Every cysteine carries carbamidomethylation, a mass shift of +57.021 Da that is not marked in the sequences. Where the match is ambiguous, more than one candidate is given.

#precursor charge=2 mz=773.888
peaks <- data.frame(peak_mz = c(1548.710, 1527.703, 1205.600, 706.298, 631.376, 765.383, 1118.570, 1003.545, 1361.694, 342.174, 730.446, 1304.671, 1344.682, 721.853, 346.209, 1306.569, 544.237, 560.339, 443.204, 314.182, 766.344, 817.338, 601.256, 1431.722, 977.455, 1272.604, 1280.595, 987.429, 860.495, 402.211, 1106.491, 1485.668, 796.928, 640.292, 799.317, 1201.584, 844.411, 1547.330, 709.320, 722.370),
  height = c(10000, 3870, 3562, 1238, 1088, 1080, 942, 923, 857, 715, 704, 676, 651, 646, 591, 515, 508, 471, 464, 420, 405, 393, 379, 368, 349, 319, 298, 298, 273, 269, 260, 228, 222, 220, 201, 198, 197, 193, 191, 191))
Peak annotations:
ion	m/z
a4	314.182
b4	342.174
y3	346.209
b6	544.237
y4	560.339
b7	601.256
y5	631.376
y6	730.446
prec-NH3²⁺	765.383
b9-H2O	799.317
b9	817.338
b11	987.429
y9	1003.545
y10	1118.570
b12	1201.584
y11	1205.600
b13	1272.604
y12	1304.671
y13-NH3	1344.682
y13	1361.694
First choice: NAGVSDGSEVAK[hydroxyisobutyryl]AQK - 0.90
Modifications: hydroxyisobutyrylation on K12
Formula: C63H107N19O26
Calculated mass: 1545.7635 Da
Bonds covered: 11 of 14
From protein: Adenosine 5'-monophosphoramidase HINT2 (Hint2, Q9D0S9)
Location: 31-45
Taxon: Mus musculus
Observed mass: 1545.761 Da
Residues the ladder does not order: N1-A2, S8-E9, Q14-K15

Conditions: organism=Mus musculus. Conditions of this sample: material: kidney. Enzymatic digestion was performed using trypsin. The data come from timsTOF Pro. Multiply charged fragments may be listed at their singly charged m/z, since the data were charge-deconvoluted.